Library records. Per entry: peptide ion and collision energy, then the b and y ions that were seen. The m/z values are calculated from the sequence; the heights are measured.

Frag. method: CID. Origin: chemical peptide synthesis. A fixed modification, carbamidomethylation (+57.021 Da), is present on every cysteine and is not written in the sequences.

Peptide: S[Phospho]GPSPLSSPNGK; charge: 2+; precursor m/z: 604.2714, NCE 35
204.134  800 [y2]; 225.027  500 [b2]; 295.151  100 [y6++]; 318.177  400 [y3]; 322.080  300 [b3];
400.219  400 [y8++]; 409.112  3501 [b4]; 415.230  6299 [y4]; 492.261  2000 [y10++]; 502.262  9702 [y5];
506.165  200 [b5]; 520.772  3601 [y11++]; 589.294  8501 [y6]; 619.249  3301 [b6]; 702.378  700 [y7];
706.281  2000 [b7]; 793.313  1200 [b8]; 799.431  10000 [y8]; 886.463  3601 [y9]; 983.516  300 [y10];
1004.408  600 [b10]; 1061.430  200 [b11]

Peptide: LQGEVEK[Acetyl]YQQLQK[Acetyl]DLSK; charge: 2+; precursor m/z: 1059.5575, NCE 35
347.229  1000 [y3]; 462.256  1899 [y4]; 501.285  300 [y8++]; 527.282  800 [b5]; 559.280  100 [b9++];
623.309  200 [b10++]; 632.361  3999 [y5]; 646.846  500 [y10++]; 656.325  200 [b6]; 679.851  700 [b11++];
731.899  700 [y11++]; 743.880  300 [b12++]; 760.420  3000 [y6]; 796.420  600 [y12++]; 826.430  600 [b7];
828.933  900 [b13++]; 873.504  4500 [y7]; 886.447  100 [b14++]; 910.475  600 [y14++]; 938.986  1000 [y15++];
942.989  700 [b15++]; 986.505  900 [b16++]; 989.494  3899 [b8]; 1001.563  8501 [y8]; 1003.015  1700 [y16++];
1117.552  3701 [b9]; 1129.621  4099 [y9]; 1245.611  1500 [b10]; 1292.684  10000 [y10]; 1358.695  1899 [b11];
1462.790  400 [y11]; 1486.754  2000 [b12]; 1591.833  300 [y12]; 1656.859  900 [b13]; 1771.886  3701 [b14];
1876.965  100 [y15]; 1884.970  600 [b15]; 1972.002  300 [b16]

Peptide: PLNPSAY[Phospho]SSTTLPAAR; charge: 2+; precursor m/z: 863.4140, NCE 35
317.193  100 [y3]; 325.187  3301 [b3]; 414.246  6201 [y4]; 422.240  200 [b4]; 509.272  300 [b5];
527.330  1600 [y5]; 580.309  400 [b6]; 628.378  1100 [y6]; 652.798  400 [y12++]; 701.324  4199 [y13++];
729.425  700 [y7]; 758.346  2800 [y14++]; 814.888  500 [y15++]; 816.457  800 [y8]; 823.339  1100 [b7];
903.489  1600 [y9]; 910.371  300 [b8]; 997.403  300 [b9]; 1098.450  600 [b10]; 1146.519  1801 [y10];
1199.498  500 [b11]; 1217.556  1400 [y11]; 1304.588  700 [y12]; 1312.582  1400 [b12]; 1401.641  10000 [y13];
1515.684  500 [y14]; 1551.709  200 [b15]

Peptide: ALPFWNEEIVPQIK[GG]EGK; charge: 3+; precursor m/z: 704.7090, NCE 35
457.259  8570 [y7++]; 842.439  2857 [y13++]; 913.510  4285 [y7]; 915.973  4285 [y14++]; 964.499  10000 [y15++]

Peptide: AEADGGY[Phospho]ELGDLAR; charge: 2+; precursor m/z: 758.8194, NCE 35
246.156  600 [y2]; 272.124  400 [b3]; 359.240  2300 [y3]; 387.151  1200 [b4]; 444.173  700 [b5];
474.267  2000 [y4]; 501.194  500 [b6]; 508.726  200 [y8++]; 531.289  7100 [y5]; 537.237  400 [y9++];
565.748  1899 [y10++]; 623.261  3201 [y11++]; 644.373  4199 [y6]; 658.780  10000 [y12++]; 723.301  2200 [y13++];
744.224  2700 [b7]; 773.415  2500 [y7]; 873.266  1899 [b8]; 986.350  3201 [b9]; 1016.445  2100 [y8];
1043.372  1100 [b10]; 1073.466  2500 [y9]; 1130.488  5200 [y10]; 1158.399  1700 [b11]; 1245.515  2900 [y11];
1271.483  900 [b12]; 1316.552  1300 [y12]; 1342.520  1600 [b13]

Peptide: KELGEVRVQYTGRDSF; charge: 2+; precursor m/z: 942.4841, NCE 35
371.229  100 [b3]; 557.293  400 [b5]; 581.268  300 [y5]; 614.807  100 [y10++]; 652.354  100 [b11++];
656.361  200 [b6]; 664.341  2000 [y11++]; 682.315  400 [y6]; 728.863  200 [y12++]; 757.373  400 [y13++];
758.915  2000 [b13++]; 812.462  600 [b7]; 813.915  10000 [y14++]; 816.429  5801 [b14++]; 845.379  700 [y7];
859.945  1700 [b15++]; 878.437  1000 [y15++]; 911.531  1000 [b8]; 973.437  500 [y8]; 1039.589  400 [b9];
1072.506  1100 [y9]; 1202.653  400 [b10]; 1303.700  100 [b11]; 1327.675  700 [y11]; 1360.722  200 [b12]